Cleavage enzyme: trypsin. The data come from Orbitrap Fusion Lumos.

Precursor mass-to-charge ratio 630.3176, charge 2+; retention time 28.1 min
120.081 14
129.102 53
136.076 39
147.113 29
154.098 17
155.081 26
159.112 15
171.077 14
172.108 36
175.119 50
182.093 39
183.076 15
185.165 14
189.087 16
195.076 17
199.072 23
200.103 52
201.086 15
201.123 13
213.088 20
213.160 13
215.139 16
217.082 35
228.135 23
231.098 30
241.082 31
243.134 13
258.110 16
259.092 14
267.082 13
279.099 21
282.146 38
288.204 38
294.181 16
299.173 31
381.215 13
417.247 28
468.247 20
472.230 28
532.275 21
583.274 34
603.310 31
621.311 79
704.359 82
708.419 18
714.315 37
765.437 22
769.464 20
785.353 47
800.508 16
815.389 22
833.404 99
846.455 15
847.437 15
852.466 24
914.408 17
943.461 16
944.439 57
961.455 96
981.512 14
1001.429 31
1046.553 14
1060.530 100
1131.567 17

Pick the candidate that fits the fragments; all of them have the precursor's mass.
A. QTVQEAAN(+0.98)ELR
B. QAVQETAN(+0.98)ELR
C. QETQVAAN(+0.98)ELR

Answer: B (QAVQETAN(+0.98)ELR). Match counts for b and y ions: 6 for A, 12 for B and 7 for C.

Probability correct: 0.99
Identified fragments: 1060.530 [y9] | 833.404 [y7] | 961.455 [y8] | 704.359 [y6] | 621.311 [parent-H2O(2+)] | 944.439 [y8-NH3] | 200.103 [b2] | 175.119 [y1] | 182.093 [b2-H2O] | 288.204 [y2] | 282.146 [b3-NH3] | 172.108 [a2] | 299.173 [b3] | 603.310 [y5] | 231.098 [ET internal] | 417.247 [y3] | 472.230 [y8-H2O(2+)] | 228.135 [VQ internal] | 815.389 [y7-H2O] | 532.275 [y4] | 213.088 [ET-H2O internal] | 1131.567 [y10] | 258.110 [QE internal] | 215.139 [EL-CO internal] | 183.076 [b2-NH3] | 243.134 [EL internal]